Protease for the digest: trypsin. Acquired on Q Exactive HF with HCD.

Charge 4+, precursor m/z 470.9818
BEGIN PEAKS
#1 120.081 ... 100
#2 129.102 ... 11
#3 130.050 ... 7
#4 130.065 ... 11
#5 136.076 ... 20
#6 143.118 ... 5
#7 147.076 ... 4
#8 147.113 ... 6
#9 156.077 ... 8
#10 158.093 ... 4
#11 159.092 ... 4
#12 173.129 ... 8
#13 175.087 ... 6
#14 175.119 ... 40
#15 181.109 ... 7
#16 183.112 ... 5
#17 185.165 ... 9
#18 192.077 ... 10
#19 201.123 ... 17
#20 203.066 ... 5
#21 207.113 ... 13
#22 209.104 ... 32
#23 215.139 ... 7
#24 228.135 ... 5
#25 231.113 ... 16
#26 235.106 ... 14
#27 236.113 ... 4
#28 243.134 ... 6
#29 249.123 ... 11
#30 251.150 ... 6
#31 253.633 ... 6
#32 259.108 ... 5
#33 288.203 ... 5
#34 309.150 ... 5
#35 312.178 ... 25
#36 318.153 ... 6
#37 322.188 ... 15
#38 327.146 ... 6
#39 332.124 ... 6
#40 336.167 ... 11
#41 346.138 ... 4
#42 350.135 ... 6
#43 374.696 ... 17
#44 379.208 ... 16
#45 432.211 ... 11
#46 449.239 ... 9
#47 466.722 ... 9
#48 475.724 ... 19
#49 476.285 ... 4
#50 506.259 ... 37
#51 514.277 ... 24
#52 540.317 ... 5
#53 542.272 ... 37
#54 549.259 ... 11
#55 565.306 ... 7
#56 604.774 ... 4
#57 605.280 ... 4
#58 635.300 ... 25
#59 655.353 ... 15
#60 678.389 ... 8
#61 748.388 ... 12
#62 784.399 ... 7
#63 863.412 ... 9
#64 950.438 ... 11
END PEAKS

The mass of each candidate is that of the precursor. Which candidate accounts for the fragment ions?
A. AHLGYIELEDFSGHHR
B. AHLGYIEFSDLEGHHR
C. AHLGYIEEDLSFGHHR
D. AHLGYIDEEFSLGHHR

Option B.

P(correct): 99%
Assigned peaks:
y(1): 175.119
y(2): 312.178
y(3): 449.239
y(4): 506.259
y(4)++: 253.633
y(5): 635.300
y(5)++: 318.153
y(6): 748.388
y(6)++: 374.696
y(7): 863.412
y(7)++: 432.211
y(8): 950.438
y(8)++: 475.724
y(9)++: 549.259
b(2): 209.104
b(3): 322.188
b(4): 379.208
b(5): 542.272
b(6): 655.353
b(7): 784.399
y(1)-NH3: 158.093
y(5)-H2O++: 309.150
y(10)-H2O++: 604.774
a(2): 181.109
a(5): 514.277
p-NH3++++: 466.722
int SD: 203.066
int FS-CO: 207.113
int IE-CO: 215.139
int FS: 235.106
int IE: 243.134
int HL: 251.150
int FSD-H2O: 332.124
int FSD: 350.135
immonium F: 120.081
immonium Y: 136.076
y(10)-H2O++ M+1: 605.280